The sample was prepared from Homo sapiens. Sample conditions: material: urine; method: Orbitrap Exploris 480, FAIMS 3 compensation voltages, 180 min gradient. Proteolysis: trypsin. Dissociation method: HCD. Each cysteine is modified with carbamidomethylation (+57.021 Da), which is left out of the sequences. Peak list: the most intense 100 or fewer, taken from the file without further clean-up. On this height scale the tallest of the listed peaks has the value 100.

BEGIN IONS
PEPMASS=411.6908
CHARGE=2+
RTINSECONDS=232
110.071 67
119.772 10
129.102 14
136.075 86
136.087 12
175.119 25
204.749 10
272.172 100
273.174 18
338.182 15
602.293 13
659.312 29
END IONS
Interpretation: YGNSEPR (secure, 99%)
Mods: none
Calculated monoisotopic mass: 821.3668 Da
Explained intensity: 68%
Bond coverage: 4 of 6
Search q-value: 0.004
Protein's organism: Homo sapiens
Measured neutral mass: 821.367 Da
Order not fixed by the main ion series: N3-E5
Identified fragments:
272.172,y2
136.075,imm. Y
659.312,y6
175.119,y1
273.174,y2 isotope
602.293,y5